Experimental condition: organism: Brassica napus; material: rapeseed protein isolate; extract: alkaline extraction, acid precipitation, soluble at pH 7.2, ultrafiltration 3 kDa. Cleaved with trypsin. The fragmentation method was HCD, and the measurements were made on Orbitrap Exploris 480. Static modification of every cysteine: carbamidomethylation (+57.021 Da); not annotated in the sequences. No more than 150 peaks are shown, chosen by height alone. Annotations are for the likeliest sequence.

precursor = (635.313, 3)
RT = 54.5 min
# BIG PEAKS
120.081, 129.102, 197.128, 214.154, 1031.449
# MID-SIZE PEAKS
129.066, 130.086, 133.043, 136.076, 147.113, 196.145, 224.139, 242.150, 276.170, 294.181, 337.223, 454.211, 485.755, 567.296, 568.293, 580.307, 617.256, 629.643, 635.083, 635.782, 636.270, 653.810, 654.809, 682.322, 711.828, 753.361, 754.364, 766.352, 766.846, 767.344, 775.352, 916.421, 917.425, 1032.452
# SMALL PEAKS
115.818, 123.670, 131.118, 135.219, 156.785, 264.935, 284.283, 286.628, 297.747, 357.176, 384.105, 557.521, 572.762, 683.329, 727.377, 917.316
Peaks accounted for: 147.113 [y1 +K], 294.181 [y2 +F], 454.211 [y3 +C], 567.296 [y4 +L], 682.322 [y5 +D], 753.361 [y6 +A], 916.421 [y7 +Y], 1031.449 [y8 +D], 653.810 [y10++ +FK], 775.352 [y12++ +QD], 242.150 [b2 +QI], 129.102 [y1-H2O], 130.086 [y1-NH3], 276.170 [y2-H2O], 766.352 [y12-H2O++], 766.846 [y12-NH3++], 224.139 [b2-H2O], 337.223 [b3-H2O], 580.307 [b5-H2O], 727.377 [b6-H2O], 485.755 [b8-H2O++], 214.154 [a2], 629.643 [prec-NH3+++], 357.176 [internal-IQD], 120.081 [imm(F)], 133.043 [imm(C(cam))], 136.076 [imm(Y)], 683.329 [y5 isotope], 754.364 [y6 isotope], 767.344 [y12-NH3++ isotope], 917.425 [y7 isotope], 1032.452 [y8 isotope]
Putative peptide: QIIQDFKDYADLCFK
ID confidence: 99%
Other candidates: none found
PTMs: only the fixed ones
Elemental formula: C87H130N20O26S
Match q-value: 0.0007
Measured neutral mass: 1902.917 Da